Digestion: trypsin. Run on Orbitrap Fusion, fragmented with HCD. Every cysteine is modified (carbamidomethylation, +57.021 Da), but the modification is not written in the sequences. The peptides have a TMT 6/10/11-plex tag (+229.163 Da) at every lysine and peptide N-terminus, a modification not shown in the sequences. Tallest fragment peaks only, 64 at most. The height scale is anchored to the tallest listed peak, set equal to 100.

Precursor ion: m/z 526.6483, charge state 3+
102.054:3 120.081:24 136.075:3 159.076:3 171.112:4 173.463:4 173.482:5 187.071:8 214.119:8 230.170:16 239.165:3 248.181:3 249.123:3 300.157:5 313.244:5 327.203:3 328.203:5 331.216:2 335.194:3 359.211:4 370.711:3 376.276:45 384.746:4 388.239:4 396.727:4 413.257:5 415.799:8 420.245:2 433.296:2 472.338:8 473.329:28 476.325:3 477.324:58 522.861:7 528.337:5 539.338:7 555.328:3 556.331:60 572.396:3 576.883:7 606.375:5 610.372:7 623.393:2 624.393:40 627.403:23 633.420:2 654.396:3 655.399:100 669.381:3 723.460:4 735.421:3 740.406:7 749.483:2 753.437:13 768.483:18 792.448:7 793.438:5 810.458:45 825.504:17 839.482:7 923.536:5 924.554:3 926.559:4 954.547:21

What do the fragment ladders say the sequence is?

The precursor sits at m/z 526.6483 with charge 3+, so the neutral mass is 1576.923 Da.

We read the y series from the C-terminus, starting from water plus a proton (19.018):
y1 376.276: +357.258 = K(+229.16)
y2 477.324: +101.048 = T
y3 624.393: +147.069 = F
y4 753.437: +129.044 = E
y5 810.458: +57.021 = G
y6 923.536: +113.078 = L/I
What is left from the last y ion to MH+: 654.39 = a gap of unknown composition

Reading the b ions from the N-terminus, with a proton (1.007) as the start:
b1 331.216: +330.209 = T with the terminal +229.16
b2 388.239: +57.023 = G
b4 556.331: +168.092 = a gap that may be A + P (this step gives no order)
b5 655.399: +99.068 = V
b6 768.483: +113.084 = L/I
b7 825.504: +57.021 = G
b8 954.547: +129.043 = E
Interval from the last b ion to the full peptide (MH+ less H2O): 605.37 = a gap of unknown composition

So far the sequence reads TG[168.092 Da]VLGEFTK, with masses in place of the unread parts. I and L are not distinguished.

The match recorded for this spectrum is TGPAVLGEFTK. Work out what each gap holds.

PA weighs 168.090, for the gap of 168.092.
Calculated mass 1576.923 Da; observed 1576.923 Da.

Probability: 99%
Identified fragments: 102.054 (immonium E); 120.081 (immonium F); 159.076 (internal GE-CO); 171.112 (internal AV); 187.071 (internal GE); 230.170 (tag ion); 239.165 (y2++); 249.123 (internal FT); 300.157 (internal LGE); 331.216 (b1+); 376.276 (y1+); 388.239 (b2+); 396.727 (y5-H2O++); 477.324 (y2+); 528.337 (a4+); 556.331 (b4+); 624.393 (y3+); 627.403 (a5+); 655.399 (b5+); 735.421 (y4-H2O+); 753.437 (y4+); 768.483 (b6+); 792.448 (y5-H2O+); 793.438 (y5-NH3+); 810.458 (y5+); 825.504 (b7+); 923.536 (y6+); 954.547 (b8+)